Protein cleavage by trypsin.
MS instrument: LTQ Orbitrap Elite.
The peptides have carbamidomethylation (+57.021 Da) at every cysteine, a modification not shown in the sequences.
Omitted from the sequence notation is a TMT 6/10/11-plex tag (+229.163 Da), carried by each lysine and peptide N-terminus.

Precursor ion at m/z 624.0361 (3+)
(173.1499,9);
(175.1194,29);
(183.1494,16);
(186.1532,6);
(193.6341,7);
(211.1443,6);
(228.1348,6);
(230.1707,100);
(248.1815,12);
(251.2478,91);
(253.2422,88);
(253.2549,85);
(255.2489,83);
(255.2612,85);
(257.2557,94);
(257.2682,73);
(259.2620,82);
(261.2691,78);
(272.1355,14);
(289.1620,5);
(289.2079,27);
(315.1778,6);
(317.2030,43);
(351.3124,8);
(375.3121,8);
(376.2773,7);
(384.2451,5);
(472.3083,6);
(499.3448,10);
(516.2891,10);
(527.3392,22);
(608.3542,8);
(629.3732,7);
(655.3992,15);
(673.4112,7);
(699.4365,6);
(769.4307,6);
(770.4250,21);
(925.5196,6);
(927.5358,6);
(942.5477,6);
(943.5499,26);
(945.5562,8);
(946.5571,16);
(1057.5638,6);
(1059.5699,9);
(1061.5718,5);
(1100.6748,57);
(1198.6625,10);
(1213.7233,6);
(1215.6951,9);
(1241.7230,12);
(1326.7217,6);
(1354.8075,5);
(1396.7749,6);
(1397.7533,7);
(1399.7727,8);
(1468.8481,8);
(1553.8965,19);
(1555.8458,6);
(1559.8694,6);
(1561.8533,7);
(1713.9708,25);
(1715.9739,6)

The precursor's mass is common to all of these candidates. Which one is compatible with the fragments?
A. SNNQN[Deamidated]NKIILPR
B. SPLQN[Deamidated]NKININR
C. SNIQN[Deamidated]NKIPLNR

The answer is B. Match counts for b and y ions: 3 for A, 15 for B and 5 for C.

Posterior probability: 99%
Fragment matches: [(175.1194, "y1"), (230.1707, "tag ion"), (272.1355, "y2-NH3"), (289.1620, "y2"), (289.2079, "a1"), (317.2030, "b1"), (499.3448, "a3"), (516.2891, "y4"), (527.3392, "b3"), (608.3542, "y8++"), (629.3732, "y5"), (655.3992, "b4"), (699.4365, "internal-NKIN"), (770.4250, "b5"), (1100.6748, "y7"), (1213.7233, "a7"), (1215.6951, "y8"), (1241.7230, "b7"), (1326.7217, "y9-NH3"), (1354.8075, "b8"), (1468.8481, "b9"), (1553.8965, "y11")]